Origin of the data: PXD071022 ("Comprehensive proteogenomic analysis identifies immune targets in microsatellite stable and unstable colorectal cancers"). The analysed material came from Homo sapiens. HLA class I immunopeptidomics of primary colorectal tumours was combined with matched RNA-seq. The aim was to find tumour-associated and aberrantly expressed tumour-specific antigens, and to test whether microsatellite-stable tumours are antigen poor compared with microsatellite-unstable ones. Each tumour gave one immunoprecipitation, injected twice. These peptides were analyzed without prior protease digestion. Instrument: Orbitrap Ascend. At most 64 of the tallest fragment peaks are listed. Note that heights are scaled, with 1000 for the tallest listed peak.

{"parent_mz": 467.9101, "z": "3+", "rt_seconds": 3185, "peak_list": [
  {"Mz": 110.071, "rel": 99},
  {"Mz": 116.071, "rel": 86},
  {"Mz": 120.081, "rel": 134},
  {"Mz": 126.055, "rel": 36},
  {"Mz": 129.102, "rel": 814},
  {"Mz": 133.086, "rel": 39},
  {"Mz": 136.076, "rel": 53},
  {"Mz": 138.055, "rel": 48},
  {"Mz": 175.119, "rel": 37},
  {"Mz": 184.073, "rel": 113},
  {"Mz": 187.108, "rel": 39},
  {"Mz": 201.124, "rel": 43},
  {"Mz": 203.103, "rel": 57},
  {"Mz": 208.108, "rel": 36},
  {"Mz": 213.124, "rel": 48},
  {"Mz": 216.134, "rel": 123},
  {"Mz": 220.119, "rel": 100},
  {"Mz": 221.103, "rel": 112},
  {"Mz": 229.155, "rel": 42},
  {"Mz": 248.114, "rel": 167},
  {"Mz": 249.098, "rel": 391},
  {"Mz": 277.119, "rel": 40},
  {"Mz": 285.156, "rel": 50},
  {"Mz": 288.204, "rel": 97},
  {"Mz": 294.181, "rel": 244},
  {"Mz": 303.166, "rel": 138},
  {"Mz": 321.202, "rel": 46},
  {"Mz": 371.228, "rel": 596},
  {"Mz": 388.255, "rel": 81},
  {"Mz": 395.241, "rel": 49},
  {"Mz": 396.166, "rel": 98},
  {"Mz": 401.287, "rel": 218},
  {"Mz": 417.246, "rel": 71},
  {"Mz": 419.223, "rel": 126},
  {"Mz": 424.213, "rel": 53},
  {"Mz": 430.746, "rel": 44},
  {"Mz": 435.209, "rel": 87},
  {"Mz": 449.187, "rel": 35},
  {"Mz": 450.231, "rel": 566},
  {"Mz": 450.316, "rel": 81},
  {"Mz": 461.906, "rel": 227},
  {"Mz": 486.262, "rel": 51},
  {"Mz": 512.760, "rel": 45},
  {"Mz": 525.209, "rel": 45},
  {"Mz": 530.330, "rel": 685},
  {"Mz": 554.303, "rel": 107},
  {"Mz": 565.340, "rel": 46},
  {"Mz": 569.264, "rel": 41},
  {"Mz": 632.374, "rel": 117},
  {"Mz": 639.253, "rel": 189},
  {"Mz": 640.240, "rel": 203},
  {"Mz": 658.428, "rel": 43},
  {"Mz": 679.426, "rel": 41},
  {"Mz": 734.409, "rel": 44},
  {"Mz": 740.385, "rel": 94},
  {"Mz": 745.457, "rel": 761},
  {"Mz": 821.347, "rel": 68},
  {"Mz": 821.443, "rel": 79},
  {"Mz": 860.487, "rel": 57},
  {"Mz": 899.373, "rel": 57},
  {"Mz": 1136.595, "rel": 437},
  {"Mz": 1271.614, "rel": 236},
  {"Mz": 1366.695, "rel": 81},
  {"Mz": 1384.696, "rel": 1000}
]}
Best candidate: QHFEDSKELRL (0.99)
PTMs: none
Molecular formula: C61H96N18O20
Theoretical neutral mass: 1400.7048 Da
Precursor mass error: +2.6 ppm
Backbone bonds with an ion: 7 of 10
Protein: Mitogen-activated protein kinase kinase kinase 6 (MAP3K6, O95382)
Residues: 407-417
Order not shown by the fragments: Q1-H2, F3-E4, R10-L11
Assignments: 110.071 imm(H), 120.081 imm(F), 248.114 b2-18, 249.098 b2-17, 288.204 y2, 321.202 y5-17^2, 371.228 internal KEL, 396.166 b3-17, 401.287 y3, 430.746 y7^2, 461.906 precursor-18^3, 486.262 y8-18^2, 525.209 b4-17, 530.330 y4, 639.253 b5-18, 640.240 b5-17, 658.428 y5, 745.457 y6, 860.487 y7, 1136.595 y9